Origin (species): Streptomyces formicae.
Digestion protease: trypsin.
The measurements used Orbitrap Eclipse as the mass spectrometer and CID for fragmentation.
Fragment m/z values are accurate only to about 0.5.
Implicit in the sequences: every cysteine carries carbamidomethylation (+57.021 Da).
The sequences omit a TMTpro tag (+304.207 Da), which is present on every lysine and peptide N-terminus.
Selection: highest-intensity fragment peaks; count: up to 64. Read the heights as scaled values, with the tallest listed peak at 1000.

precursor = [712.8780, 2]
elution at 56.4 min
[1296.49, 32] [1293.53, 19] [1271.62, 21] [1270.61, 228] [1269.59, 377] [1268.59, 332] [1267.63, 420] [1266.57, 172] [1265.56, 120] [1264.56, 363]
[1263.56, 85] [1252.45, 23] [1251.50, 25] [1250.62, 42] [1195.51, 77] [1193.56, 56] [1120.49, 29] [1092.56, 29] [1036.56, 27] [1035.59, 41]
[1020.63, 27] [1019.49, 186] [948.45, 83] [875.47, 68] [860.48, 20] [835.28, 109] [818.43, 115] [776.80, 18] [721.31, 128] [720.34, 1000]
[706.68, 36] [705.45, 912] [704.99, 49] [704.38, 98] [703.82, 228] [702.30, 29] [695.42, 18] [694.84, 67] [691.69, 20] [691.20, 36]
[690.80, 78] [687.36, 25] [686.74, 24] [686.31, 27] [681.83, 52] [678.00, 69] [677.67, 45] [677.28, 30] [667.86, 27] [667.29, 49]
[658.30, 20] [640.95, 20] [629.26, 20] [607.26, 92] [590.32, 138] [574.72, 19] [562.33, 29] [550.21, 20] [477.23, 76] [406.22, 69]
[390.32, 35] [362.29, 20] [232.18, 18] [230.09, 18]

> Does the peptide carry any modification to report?
Nope.

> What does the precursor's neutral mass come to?
First m/z − 1.00728, then × 2: 1423.741 Da.

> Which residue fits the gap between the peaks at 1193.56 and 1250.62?
Gap: 57.06 | Match: glycine (G) | Residue mass: 57.02

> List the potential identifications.
TALDIGCGTGR
Posterior probability: 99%

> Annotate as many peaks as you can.
232.18 -> y2 | 406.22 -> b1 | 477.23 -> b2 | 550.21 -> y5 | 562.33 -> a3 | 590.32 -> b3 | 607.26 -> y6 | 677.28 -> a4 | 702.30 -> y7-H2O | 703.82 -> prec-H2O^2 | 705.45 -> b4 | 720.34 -> y7 | 721.31 -> y7+i | 818.43 -> b5 | 835.28 -> y8 | 875.47 -> b6 | 948.45 -> y9 | 1019.49 -> y10 | 1020.63 -> y10+i | 1035.59 -> b7 | 1036.56 -> b7+i | 1092.56 -> b8 | 1193.56 -> b9 | 1250.62 -> b10 | 1251.50 -> b10+i

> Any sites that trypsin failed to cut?
No missed cleavages.

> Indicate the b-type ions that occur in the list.
b1, b2, b3, b4, b5, b6, b7, b8, b9 and b10.

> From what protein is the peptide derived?
SAM-dependent methyltransferase (KY5_4843c, A0A291QDS4), residues 23 to 33.

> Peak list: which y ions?
y2, y5, y6, y7, y8, y9 and y10.